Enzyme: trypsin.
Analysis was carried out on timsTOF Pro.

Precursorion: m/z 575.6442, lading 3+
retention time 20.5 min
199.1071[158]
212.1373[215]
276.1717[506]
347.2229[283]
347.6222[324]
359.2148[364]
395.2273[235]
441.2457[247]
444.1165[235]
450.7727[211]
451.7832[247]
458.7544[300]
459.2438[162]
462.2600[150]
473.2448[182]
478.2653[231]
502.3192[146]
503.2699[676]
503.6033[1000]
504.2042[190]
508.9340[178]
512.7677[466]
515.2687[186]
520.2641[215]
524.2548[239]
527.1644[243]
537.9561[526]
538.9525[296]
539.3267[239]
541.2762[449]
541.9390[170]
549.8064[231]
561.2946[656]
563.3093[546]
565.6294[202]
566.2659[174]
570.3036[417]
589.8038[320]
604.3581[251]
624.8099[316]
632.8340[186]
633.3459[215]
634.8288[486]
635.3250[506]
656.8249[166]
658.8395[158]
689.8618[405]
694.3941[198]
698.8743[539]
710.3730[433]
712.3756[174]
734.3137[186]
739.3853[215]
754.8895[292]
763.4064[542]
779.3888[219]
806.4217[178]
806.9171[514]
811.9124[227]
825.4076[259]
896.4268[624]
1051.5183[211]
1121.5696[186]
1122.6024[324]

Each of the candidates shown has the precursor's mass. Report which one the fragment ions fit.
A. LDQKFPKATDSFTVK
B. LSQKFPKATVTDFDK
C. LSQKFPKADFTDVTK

Choose C, LSQKFPKADFTDVTK. Matching the b and y ions to the spectrum gives 3 for A, 9 for B and 15 for C.

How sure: 99%
Assignments:
| m/z | ion |
|---|---|
| 561.29 | y10^2+ |
| 896.43 | y8 |
| 563.31 | y5 |
| 698.87 | y12^2+ |
| 635.33 | y11^2+ isotope |
| 634.83 | y11^2+ |
| 512.77 | y9^2+ |
| 710.37 | y6 |
| 689.86 | b12^2+ |
| 347.22 | y3 |
| 825.41 | y7 |
| 739.39 | b13^2+ |
| 450.77 | b8^2+ |
| 1121.57 | y10 |
| 806.42 | y14^2+ |
| 462.26 | y4 |